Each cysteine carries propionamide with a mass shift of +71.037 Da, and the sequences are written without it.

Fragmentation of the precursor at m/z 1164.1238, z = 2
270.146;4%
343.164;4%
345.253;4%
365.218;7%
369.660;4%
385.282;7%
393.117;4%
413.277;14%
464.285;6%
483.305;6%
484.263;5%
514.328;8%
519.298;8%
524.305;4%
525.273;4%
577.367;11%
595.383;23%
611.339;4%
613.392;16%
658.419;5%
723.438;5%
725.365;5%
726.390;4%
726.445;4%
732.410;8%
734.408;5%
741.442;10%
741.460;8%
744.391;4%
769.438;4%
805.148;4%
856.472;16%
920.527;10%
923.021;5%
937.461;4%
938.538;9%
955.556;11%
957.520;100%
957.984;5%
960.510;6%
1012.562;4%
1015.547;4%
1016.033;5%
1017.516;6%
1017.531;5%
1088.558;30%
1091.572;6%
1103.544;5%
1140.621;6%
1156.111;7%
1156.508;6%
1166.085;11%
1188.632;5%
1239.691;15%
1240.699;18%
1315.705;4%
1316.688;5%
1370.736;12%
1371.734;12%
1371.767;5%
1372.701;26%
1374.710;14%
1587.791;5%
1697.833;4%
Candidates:
1. LSVLTVQDVGQVMPGANVCVVK (99%)
Share of listed intensity explained: 63%; Bonds covered: 13 of 21; Protein: Disco-interacting protein 2 homolog A (DIP2A, Q14689); Protein positions: 711-732; Observed mass: 2326.233 Da; Residues the ladder does not order: L1-L4, P14-A16, N17-V18, V20-K22
Ion assignments: y_3 at 345.25; a_4 at 385.28; b_4 at 413.28; b_5 at 514.33; y_4 at 519.30; b_6-H2O at 595.38; b_6 at 613.39; b_7-H2O at 723.44; y_6 at 732.41; b_7 at 741.44; b_8 at 856.47; b_9-NH3 at 938.54; b_9 at 955.56; y_9 at 957.52; y_18²⁺ at 957.98; b_10 at 1012.56; y_10 at 1088.56; b_11 at 1140.62; b_12 at 1239.69; b_12+i at 1240.70; y_12 at 1315.71; b_13 at 1370.74; b_13+i at 1371.73; y_13 at 1372.70; y_16-NH3 at 1697.83

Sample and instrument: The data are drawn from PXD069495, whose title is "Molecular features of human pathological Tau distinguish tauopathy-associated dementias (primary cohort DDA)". In terms of species, the sample is from Homo sapiens. Experimental condition: material: cerebral cortex; clinical group: chronic traumatic encephalopathy; extract: sarkosyl-insoluble fraction. Cleavage enzyme: trypsin. Instrument | timsTOF Pro.